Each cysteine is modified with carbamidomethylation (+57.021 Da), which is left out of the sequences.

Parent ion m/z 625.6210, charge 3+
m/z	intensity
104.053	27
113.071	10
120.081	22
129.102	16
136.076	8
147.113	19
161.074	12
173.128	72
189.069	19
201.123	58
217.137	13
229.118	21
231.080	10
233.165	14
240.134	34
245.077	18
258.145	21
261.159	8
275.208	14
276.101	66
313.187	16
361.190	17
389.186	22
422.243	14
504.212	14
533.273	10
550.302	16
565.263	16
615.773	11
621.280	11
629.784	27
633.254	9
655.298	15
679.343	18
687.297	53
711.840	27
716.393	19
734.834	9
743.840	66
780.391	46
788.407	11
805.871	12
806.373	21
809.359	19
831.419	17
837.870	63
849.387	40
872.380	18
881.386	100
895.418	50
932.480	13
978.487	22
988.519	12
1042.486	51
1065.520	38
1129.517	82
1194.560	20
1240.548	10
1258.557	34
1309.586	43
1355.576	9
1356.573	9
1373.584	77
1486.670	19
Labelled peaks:
147.113  y1 +K
275.208  y2 +K
422.243  y3 +M[Oxidation]
550.302  y4 +Q
679.343  y5 +E
780.391  y6 +T
895.418  y7 +D
1042.486  y8 +F
1129.517  y9 +S
565.263  y9²⁺
1258.557  y10 +E
629.784  y10²⁺
1373.584  y11 +D
687.297  y11²⁺
1486.670  y12 +I
743.840  y12²⁺
809.359  y13²⁺ +M
837.870  y14²⁺ +G
881.386  y15²⁺ +S
201.123  b2 +IS
258.145  b3 +G
389.186  b4 +M
129.102  y1-H2O
533.273  y4-NH3
716.393  y6-CH4SO
831.419  y7-CH4SO
978.487  y8-CH4SO
1065.520  y9-CH4SO
1194.560  y10-CH4SO
1240.548  y10-H2O
1309.586  y11-CH4SO
1355.576  y11-H2O
1356.573  y11-NH3
655.298  y11-CH4SO²⁺
711.840  y12-CH4SO²⁺
734.834  y12-H2O²⁺
805.871  y14-CH4SO²⁺
849.387  y15-CH4SO²⁺
872.380  y15-H2O²⁺
240.134  b3-H2O
173.128  a2
361.190  a4
161.074  int. GM-CO
189.069  int. GM
229.118  int. ID
245.077  int. DE
276.101  int. QM[Oxidation]
104.053  immonium M
120.081  immonium F
806.373  y14-CH4SO²⁺ isotope
Candidate: ISGMIDESFDTEQM[Oxidation]KK
Confidence: 99%
Theoretical neutral mass: 1873.8438 Da
Precursor error: -1.4 ppm
Intensity explained: 91%
Bond coverage: 15 of 15
Precursor neutral mass: 1873.841 Da
Residues the ladder does not order: none

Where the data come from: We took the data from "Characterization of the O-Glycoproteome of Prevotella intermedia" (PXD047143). Organism(s): Prevotella intermedia ATCC 25611 = DSM 20706. Proteins were proteolysed with trypsin. The data come from Orbitrap Fusion Lumos.